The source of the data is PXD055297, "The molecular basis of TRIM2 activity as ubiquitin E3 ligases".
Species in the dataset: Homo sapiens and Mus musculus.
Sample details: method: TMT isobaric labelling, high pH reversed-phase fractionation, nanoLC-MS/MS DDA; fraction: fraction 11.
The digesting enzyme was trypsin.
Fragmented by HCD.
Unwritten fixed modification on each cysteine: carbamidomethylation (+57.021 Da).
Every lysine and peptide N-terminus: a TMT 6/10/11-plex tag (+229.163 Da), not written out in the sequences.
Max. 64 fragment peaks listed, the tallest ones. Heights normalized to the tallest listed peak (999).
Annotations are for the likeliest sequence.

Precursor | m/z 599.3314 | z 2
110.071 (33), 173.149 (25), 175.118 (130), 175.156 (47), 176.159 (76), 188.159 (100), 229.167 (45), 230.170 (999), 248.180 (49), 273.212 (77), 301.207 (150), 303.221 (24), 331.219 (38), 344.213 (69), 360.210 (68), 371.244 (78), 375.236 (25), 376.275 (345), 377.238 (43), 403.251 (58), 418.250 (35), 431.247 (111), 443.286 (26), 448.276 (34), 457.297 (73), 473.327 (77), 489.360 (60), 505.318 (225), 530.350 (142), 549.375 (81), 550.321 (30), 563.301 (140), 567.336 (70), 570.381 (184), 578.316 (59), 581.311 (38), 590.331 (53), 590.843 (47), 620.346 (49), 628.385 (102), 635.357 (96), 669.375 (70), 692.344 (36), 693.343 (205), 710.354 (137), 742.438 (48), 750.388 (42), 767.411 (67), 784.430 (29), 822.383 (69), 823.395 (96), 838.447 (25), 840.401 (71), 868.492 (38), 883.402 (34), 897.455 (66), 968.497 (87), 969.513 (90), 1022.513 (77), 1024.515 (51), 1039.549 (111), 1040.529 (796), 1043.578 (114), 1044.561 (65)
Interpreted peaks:
  230.170 cleaved tag
  273.212 a1
  301.207 b1
  376.275 y1
  505.318 y2
  567.336 precursor-CH4SO++
  693.343 b5
  822.383 b6
  897.455 y6
Candidate: ATGM(+15.99)SEK
Confidence: 85%
Explained intensity: 33%
From protein: Low-density lipoprotein receptor-related protein 4 (LRP4, O75096)
Position in protein: 1661-1667
Species: Homo sapiens
Measured neutral mass: 1196.648 Da
Order taken from the database: T2-S5